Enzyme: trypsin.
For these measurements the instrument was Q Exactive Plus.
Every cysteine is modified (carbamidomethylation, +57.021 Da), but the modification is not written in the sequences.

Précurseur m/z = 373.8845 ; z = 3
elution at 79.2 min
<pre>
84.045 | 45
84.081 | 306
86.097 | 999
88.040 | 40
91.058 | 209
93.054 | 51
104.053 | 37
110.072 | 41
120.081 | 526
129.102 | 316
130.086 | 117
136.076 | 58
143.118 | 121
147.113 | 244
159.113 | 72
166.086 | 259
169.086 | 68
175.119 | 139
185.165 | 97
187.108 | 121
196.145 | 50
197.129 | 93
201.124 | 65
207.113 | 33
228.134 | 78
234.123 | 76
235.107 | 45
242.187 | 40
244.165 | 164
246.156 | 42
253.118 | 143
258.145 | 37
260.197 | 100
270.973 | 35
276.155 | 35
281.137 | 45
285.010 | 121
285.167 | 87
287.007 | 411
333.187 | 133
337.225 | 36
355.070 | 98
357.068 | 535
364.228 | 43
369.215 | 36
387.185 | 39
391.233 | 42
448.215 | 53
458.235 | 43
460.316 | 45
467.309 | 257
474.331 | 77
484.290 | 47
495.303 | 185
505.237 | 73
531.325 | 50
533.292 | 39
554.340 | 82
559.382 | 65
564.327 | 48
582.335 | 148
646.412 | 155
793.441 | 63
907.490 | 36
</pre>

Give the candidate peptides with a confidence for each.
VINFLKEEK, 99%

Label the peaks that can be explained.
- 84.045: immonium E-H2O
- 84.081: immonium K-NH3
- 86.097: immonium L/I
- 120.081: immonium F
- 129.102: y1-H2O
- 130.086: y1-NH3
- 147.113: y1
- 185.165: a2
- 258.145: y2-H2O
- 276.155: y2
- 387.185: y3-H2O
- 533.292: y4
- 793.441: y6
- 907.490: y7

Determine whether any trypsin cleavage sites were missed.
The chain stayed uncut after K6, which makes 1.

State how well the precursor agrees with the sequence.
Theoretical m/z 373.8851; mass error -1.7 ppm.